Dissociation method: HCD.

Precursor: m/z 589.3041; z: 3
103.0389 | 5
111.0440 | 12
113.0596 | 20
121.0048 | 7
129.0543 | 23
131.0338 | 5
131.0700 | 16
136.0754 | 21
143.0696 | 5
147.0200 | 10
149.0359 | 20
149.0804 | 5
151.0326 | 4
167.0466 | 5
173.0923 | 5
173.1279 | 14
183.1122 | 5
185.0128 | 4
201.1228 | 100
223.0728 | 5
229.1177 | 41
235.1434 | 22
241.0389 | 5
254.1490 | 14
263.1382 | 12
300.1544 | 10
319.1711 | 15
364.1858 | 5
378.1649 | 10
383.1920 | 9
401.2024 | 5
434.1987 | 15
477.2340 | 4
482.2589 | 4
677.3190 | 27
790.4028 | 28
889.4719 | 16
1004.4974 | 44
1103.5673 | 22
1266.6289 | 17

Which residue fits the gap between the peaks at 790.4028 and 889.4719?
Gap 99.0691: valine (V), residue mass 99.0684.

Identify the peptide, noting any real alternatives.
DLATVYVDVLKDSGRD - near certain

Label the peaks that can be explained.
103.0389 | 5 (unknown)
111.0440 | 12 (unknown)
113.0596 | 20 (unknown)
121.0048 | 7 (unknown)
129.0543 | 23 (unknown)
131.0338 | 5 (unknown)
131.0700 | 16 (unknown)
136.0754 | 21 (imm(Y))
143.0696 | 5 (unknown)
147.0200 | 10 (unknown)
149.0359 | 20 (unknown)
149.0804 | 5 (unknown)
151.0326 | 4 (unknown)
167.0466 | 5 (unknown)
173.0923 | 5 (int AT)
173.1279 | 14 (unknown)
183.1122 | 5 (unknown)
185.0128 | 4 (unknown)
201.1228 | 100 (a2)
223.0728 | 5 (unknown)
229.1177 | 41 (b2)
235.1434 | 22 (int VY-CO)
241.0389 | 5 (unknown)
254.1490 | 14 (unknown)
263.1382 | 12 (int VY)
300.1544 | 10 (b3)
319.1711 | 15 (unknown)
364.1858 | 5 (int TVY)
378.1649 | 10 (int YVD)
383.1920 | 9 (b4-H2O)
401.2024 | 5 (b4)
434.1987 | 15 (y4)
477.2340 | 4 (int VYVD)
482.2589 | 4 (b5-H2O)
677.3190 | 27 (y6)
790.4028 | 28 (y7)
889.4719 | 16 (y8)
1004.4974 | 44 (y9)
1103.5673 | 22 (y10)
1266.6289 | 17 (y11)

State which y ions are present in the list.
y4, y6, y7, y8, y9, y10 and y11.

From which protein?
Apolipoprotein A-I (APOA1, P02647), residues 37 to 52.

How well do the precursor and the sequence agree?
Referenced to the computed m/z of 589.3037, the error is +0.6 ppm.

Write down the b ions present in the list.
b2, b3 and b4.